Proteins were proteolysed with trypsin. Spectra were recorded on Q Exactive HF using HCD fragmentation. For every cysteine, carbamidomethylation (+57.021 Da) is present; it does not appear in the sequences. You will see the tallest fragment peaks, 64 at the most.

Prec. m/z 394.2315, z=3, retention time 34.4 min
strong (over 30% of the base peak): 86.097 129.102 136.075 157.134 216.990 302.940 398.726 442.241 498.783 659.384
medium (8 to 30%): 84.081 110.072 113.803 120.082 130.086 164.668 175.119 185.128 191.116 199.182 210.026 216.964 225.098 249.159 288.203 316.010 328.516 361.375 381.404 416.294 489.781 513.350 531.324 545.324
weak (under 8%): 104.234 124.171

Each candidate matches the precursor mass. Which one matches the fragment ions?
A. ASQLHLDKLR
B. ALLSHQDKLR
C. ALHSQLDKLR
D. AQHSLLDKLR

Option B: ALLSHQDKLR. b and y ions matched in the spectrum: 4 for A, 9 for B, 6 for C and 4 for D.

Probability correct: 99%
Labelled peaks: 175.119 y1, 288.203 y2, 416.294 y3, 531.324 y4, 659.384 y5, 398.726 y6 2+, 442.241 y7 2+, 498.783 y8 2+, 185.128 b2, 489.781 y8-H2O 2+, 157.134 a2, 225.098 internal-SH, 84.081 immonium K-NH3, 86.097 immonium L/I, 110.072 immonium H